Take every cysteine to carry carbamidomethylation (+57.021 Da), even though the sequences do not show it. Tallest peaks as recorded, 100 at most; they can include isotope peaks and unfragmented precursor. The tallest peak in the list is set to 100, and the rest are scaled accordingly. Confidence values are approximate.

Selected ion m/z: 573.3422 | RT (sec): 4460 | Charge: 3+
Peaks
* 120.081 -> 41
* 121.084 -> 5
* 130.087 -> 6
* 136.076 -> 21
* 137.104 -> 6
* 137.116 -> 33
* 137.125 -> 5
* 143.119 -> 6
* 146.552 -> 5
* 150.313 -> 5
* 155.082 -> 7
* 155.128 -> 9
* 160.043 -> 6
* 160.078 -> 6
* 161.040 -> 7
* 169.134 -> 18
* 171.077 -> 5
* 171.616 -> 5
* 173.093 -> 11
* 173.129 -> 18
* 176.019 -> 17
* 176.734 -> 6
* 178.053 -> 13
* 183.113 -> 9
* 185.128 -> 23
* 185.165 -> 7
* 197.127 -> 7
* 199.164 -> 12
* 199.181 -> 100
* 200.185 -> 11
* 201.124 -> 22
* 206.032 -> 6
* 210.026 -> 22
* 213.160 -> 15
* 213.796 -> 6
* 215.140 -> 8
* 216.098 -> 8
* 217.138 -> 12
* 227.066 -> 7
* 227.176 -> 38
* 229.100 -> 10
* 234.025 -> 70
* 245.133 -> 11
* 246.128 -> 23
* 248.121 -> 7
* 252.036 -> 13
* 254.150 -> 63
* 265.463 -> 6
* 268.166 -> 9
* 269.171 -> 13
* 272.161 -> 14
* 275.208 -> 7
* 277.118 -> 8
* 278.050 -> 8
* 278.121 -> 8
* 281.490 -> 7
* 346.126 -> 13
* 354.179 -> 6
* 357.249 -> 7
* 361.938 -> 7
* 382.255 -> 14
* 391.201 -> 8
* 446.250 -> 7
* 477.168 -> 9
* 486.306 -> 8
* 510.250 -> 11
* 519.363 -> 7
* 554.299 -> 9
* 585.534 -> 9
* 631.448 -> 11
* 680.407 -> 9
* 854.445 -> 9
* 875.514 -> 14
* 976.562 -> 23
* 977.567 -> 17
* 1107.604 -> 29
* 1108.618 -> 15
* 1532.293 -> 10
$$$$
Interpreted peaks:
155.128  y1 +K[Label:13C(6)15N(2)]
269.171  y2 +N
382.255  y3 +L
631.448  y5 +IK[Label:13C(6)15N(2)]
875.514  y7 +ED
976.562  y8 +T
1107.604  y9 +M
227.176  b2 +II
137.116  y1-H2O
199.181  a2
254.150  internal-ATV-H2O
272.161  internal-ATV
346.126  internal-TED
477.168  internal-MTED
200.185  a2 iso1
977.567  y8 iso1
Hits: {"IIATVLMTEDIK[Label:13C(6)15N(2)]LNK[Label:13C(6)15N(2)]": "near certain"}
Error: +1.0 ppm; Matched intensity: 37%; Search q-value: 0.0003; Protein match: Eukaryotic translation initiation factor 4 gamma 1 (EIF4G1, Q04637); Neutral mass: 1717.005 Da; Residues whose order the peaks leave open: A3-L6, E9-D10, I11-K12

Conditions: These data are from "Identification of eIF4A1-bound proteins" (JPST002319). Source organism: Homo sapiens. The sample: strain: HEK293; material: cells; extract: streptavidin pulldown; silac mix: light naive cells vs heavy SBP-tagged eIF4A1-expressing cells. The enzyme used for digestion was trypsin. The instrument was Q Exactive.